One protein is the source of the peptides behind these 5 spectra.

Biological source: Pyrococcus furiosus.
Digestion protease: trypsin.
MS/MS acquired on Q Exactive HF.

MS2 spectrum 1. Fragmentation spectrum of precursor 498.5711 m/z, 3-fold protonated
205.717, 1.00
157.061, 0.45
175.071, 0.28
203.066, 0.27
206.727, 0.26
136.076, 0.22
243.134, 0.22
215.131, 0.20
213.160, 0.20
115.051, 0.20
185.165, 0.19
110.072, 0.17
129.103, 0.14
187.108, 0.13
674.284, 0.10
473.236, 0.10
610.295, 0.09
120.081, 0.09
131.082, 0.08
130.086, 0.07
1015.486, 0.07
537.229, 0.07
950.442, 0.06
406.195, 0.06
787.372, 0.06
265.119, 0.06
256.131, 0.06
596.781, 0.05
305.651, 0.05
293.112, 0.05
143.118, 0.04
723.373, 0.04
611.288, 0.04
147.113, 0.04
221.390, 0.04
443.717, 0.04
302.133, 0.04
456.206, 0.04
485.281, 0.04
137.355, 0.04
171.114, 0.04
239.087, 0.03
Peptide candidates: {"SDVLEYLHM(+15.99)QDK": 0.99}
What each peak is: y1 147.113; y4 537.229; y5 674.284; y6 787.372; y7 950.442; y9^2+ 596.781; b2 203.066; b3 302.133; y1-H2O 129.103; y1-NH3 130.086; y4-CH4SO 473.236; y5-CH4SO 610.295; y6-CH4SO 723.373; a2 175.071; int(LEY) 406.195; H immonium 110.072; Y immonium 136.076

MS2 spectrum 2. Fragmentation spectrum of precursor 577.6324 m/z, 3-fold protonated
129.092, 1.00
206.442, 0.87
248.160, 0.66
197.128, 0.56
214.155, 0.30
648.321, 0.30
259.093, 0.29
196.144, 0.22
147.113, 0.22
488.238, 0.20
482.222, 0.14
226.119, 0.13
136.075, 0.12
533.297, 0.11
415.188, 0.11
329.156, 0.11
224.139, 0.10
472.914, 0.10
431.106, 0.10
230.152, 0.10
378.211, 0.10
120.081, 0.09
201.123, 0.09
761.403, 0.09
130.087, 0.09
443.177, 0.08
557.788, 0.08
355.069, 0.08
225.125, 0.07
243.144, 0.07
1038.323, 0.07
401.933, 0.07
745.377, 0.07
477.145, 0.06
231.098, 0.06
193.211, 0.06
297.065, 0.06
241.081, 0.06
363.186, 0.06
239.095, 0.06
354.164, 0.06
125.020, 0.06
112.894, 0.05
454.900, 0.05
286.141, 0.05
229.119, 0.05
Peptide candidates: {"QIEEVENKIDGLDTK": 0.99}
What each peak is: y1 147.113; y2 248.160; y3 363.186; y5 533.297; y6 648.321; y7 761.403; y13^2+ 745.377; y1-NH3 130.087; y2-H2O 230.152; y10-H2O^2+ 557.788; b2-H2O 224.139; b2-NH3 225.125; b3-NH3 354.164; b4-H2O 482.222; a2 214.155; int(IDG) 286.141

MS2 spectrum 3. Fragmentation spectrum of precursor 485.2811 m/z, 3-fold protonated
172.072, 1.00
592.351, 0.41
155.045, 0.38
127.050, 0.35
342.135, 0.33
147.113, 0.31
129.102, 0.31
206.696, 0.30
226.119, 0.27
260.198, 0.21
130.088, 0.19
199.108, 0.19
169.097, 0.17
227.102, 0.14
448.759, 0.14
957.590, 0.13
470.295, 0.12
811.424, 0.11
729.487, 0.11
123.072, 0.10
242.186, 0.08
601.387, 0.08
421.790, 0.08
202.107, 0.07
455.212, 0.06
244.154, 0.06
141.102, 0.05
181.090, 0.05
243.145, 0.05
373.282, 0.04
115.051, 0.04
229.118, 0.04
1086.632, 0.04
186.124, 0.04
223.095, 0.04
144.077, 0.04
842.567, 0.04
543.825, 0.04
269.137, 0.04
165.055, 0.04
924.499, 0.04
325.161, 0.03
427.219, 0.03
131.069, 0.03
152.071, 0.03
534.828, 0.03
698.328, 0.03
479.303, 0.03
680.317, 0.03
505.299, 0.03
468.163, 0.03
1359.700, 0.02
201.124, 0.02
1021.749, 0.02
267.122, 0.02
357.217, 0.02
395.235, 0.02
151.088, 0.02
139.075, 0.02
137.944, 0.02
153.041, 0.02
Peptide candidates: {"GNVPEDIKDIILK": 0.99}
What each peak is: y1 147.113; y2 260.198; y3 373.282; y5 601.387; y6 729.487; y7 842.567; y7^2+ 421.790; y8 957.590; y8^2+ 479.303; y9 1086.632; y9^2+ 543.825; y10^2+ 592.351; y10^3+ 395.235; b2 172.072; b8^2+ 427.219; y1-H2O 129.102; y1-NH3 130.088; y2-H2O 242.186; y8-H2O^2+ 470.295; y9-H2O^2+ 534.828; b2-NH3 155.045; a2 144.077; a3 243.145; int(PE-CO) 199.108; int(DI-CO) 201.124; int(PE) 227.102; int(DI) 229.118; int(PEDI) 455.212

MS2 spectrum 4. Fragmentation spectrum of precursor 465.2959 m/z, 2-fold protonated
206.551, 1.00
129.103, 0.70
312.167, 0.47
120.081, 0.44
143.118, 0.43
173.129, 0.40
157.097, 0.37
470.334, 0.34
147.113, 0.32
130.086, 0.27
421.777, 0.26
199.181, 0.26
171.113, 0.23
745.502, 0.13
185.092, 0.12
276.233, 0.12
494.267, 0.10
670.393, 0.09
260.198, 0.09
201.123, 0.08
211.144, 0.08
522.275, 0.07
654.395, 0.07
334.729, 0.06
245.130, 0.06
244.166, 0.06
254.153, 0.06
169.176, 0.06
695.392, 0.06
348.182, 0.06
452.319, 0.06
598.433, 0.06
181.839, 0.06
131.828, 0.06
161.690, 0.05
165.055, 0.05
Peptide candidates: {"SPFKPLIK": 0.99}
What each peak is: y1 147.113; y2 260.198; y4 470.334; y5 598.433; y6 745.502; y7^2+ 421.777; b2 185.092; b6 670.393; y1-H2O 129.103; y1-NH3 130.086; a2 157.097; F immonium 120.081

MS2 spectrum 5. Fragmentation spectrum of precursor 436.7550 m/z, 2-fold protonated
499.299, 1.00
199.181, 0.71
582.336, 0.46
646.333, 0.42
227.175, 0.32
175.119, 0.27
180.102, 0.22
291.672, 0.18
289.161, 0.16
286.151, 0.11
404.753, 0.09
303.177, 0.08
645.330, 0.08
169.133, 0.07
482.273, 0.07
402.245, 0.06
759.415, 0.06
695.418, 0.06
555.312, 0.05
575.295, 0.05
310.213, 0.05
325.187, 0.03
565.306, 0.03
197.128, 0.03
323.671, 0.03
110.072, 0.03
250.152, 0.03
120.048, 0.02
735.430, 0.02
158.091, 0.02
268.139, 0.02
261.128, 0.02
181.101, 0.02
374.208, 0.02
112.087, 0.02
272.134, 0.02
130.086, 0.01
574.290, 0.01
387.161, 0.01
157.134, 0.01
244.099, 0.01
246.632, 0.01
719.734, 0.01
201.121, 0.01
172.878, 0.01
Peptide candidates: {"LLM(+15.99)PVQR": 0.99}
What each peak is: y1 175.119; y2 303.177; y3 402.245; y4 499.299; y4^2+ 250.152; y5 646.333; y5^2+ 323.671; y6 759.415; b2 227.175; b3 374.208; y1-NH3 158.091; y2-NH3 286.151; y4-NH3 482.273; y5-CH4SO 582.336; y5-CH4SO^2+ 291.672; y6-CH4SO 695.418; b3-CH4SO 310.213; a2 199.181; prec-CH4SO^2+ 404.753; int(PV-CO) 169.133; int(PV) 197.128; int(LM(+15.99)) 261.128; int(PVQ) 325.187; R-NH3 immonium 112.087

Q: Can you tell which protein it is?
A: TIGR00153 family protein (PFDSM3638_05130, A0A5C0XS67).

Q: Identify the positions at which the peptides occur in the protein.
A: SPFKPLIK (11-18), LLMPVQR (74-80), SDVLEYLHMQDK (81-92), GNVPEDIKDIILK (110-122), QIEEVENKIDGLDTK (163-177).

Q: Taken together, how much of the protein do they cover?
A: Together they cover 55 out of 222 residues (25%).